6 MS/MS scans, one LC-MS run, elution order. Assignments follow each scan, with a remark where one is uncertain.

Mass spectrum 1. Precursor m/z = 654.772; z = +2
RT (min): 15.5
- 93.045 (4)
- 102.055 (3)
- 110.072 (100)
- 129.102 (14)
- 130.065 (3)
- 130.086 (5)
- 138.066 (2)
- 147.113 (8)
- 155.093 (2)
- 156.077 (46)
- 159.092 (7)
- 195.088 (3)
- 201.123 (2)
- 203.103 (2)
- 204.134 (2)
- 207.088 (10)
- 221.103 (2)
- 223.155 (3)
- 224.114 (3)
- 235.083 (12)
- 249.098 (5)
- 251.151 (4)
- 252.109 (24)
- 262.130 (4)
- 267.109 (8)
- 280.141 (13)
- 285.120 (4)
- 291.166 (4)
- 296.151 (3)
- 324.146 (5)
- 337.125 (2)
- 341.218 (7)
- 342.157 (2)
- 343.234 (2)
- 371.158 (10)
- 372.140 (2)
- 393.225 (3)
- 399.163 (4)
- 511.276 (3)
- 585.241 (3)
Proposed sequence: HNHGFMWNEH - very strong, 99%
Assignments:
y1 +H	156.077
y2 +E	285.120
y3 +N	399.163
y4 +W	585.241
b2 +HN	252.109
y1-H2O	138.066
y2-H2O	267.109
b2-NH3	235.083
b3-H2O	371.158
b3-NH3	372.140
a2	224.114
internal HG	195.088
internal HGF	342.157
imm E	102.055
imm H	110.072
imm W	159.092

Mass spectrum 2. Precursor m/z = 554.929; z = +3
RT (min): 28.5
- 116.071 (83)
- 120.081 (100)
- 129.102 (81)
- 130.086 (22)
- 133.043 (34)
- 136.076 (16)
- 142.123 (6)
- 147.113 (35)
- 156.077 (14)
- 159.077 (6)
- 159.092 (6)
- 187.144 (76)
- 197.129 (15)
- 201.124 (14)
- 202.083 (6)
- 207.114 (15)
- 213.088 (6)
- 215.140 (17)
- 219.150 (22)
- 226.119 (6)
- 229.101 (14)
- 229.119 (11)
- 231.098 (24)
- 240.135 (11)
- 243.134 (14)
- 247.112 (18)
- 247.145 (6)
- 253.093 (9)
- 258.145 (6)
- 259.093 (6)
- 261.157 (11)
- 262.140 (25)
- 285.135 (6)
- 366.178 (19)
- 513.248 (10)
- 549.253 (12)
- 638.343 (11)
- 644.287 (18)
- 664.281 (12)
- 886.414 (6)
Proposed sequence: IDHFMLELDGTEN[Deamidated]K - very strong, 98%
Assignments:
y1 +K	147.113
y2 +N[Deamidated]	262.140
y5 +GTE	549.253
y6 +D	664.281
b2 +ID	229.119
b3 +H	366.178
b4 +F	513.248
b5 +M	644.287
b7 +LE	886.414
y1-H2O	129.102
y1-NH3	130.086
a2	201.124
imm F	120.081

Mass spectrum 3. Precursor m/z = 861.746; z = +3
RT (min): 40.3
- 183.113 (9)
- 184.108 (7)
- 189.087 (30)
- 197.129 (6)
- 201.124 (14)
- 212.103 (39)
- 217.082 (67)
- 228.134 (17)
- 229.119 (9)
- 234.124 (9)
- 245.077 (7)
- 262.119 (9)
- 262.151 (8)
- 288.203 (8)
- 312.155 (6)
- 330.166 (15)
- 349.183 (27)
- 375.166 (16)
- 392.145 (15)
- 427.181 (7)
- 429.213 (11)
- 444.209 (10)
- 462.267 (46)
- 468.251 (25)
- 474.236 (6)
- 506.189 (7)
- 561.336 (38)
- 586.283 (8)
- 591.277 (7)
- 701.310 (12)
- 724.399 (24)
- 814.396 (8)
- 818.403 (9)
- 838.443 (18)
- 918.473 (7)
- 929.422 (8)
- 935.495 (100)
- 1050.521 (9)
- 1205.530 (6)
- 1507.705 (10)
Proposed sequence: TDLNFEN[Deamidated]LKGGDDLDPNYVLSSR - strong, 85%
Assignments:
y2 +SR	262.151
y3 +S	349.183
y4 +L	462.267
y5 +V	561.336
y6 +Y	724.399
y7 +N	838.443
y8 +P	935.495
y8++	468.251
y9 +D	1050.521
y14	1507.705
y15++ +K	818.403
b2 +TD	217.082
b3 +L	330.166
b4 +N	444.209
b5 +F	591.277
y8-NH3	918.473
b3-H2O	312.155
b4-NH3	427.181
a2	189.087
internal LS-H2O	183.113
internal PN-CO	184.108
internal LS	201.124
internal PN	212.103
internal LN	228.134
internal DL	229.119
internal NF-CO	234.124
internal EN[Deamidated]	245.077
internal NF	262.119
internal PNY	375.166
internal FEN[Deamidated]	392.145
internal PNYV	474.236
internal NFEN[Deamidated]	506.189

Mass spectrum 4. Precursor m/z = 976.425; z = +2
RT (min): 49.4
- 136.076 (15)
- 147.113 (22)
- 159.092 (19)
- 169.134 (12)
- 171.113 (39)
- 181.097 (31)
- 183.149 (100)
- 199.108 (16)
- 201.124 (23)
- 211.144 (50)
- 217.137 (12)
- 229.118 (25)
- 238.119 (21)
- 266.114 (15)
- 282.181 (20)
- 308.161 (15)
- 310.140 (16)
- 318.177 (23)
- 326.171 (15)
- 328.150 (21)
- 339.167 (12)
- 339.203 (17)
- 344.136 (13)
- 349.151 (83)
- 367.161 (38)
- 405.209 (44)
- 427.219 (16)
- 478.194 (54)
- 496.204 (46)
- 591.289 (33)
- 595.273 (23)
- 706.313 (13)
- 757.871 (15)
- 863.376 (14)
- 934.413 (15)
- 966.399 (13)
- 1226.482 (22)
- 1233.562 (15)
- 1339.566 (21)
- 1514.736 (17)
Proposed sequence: Q[Deamidated]GPTEVLMEMEDWSGNK - strong, 95%
Assignments:
y1 +K	147.113
y3 +GN	318.177
y4 +S	405.209
y5 +W	591.289
y6 +D	706.313
y8 +ME	966.399
y10 +ME	1226.482
y11 +L	1339.566
b3-H2O	266.114
b4-H2O	367.161
b5-H2O	496.204
b6-H2O	595.273
internal PTE-H2O	310.140
internal PTE	328.150
internal PTEV	427.219
imm W	159.092

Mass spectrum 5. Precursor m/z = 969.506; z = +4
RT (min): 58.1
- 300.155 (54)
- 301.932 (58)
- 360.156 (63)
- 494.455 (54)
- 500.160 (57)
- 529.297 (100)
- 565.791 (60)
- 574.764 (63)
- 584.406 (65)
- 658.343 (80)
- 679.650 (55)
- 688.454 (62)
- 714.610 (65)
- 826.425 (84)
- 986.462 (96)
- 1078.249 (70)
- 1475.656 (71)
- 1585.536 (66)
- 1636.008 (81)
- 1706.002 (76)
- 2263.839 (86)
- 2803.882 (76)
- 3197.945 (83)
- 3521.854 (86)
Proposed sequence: GRIDTIVQTLLVEAEGTQETVSHNALLC[Carbamidomethyl]PAEGPVEK - weak, 60%
Assignments:
y5	529.297
y6 +E	658.343
y8 +PA	826.425
y9 +C[Carbamidomethyl]	986.462
internal VEA	300.155

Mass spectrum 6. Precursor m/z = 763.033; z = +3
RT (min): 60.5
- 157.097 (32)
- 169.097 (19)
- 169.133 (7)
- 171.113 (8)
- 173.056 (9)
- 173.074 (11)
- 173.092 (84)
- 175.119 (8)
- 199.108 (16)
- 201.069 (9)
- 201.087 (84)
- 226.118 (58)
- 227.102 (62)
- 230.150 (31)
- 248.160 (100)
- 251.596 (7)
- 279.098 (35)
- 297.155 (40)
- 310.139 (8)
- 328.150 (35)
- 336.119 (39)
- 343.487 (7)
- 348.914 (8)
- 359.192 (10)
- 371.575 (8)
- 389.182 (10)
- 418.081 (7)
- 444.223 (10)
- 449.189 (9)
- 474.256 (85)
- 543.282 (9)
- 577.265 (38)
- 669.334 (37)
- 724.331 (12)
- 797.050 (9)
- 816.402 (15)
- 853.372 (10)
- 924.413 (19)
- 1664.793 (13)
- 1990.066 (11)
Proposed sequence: FPQPAQFIYDGVAEFCPETK - strong, 90%
Assignments:
y2 +TK	248.160
y4 +PE	474.256
y5 +C	577.265
y6 +F	724.331
y7 +E	853.372
y8 +A	924.413
b6	669.334
b7 +F	816.402
y2-H2O	230.150
y3-H2O	359.192
internal QPA	297.155
internal PET-H2O	310.139
internal PET	328.150
internal YDG	336.119
internal PAQF	444.223

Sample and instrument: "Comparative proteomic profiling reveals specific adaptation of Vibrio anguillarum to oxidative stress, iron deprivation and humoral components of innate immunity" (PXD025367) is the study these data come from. Cultures in LB with 2% salt (LBs20) at 25°C harvested at several OD600 values or grown in M9va with salmon serum; pellet and secretome separated, bead homogenization, TCA precipitation, trypsin digestion, nanoLC-MS/MS on Ultimate 3000 with Q Exactive. The sample: organism: Vibrio anguillarum. Digestion protease: trypsin. The mass spectrometer used was Q Exactive, with HCD as the fragmentation method.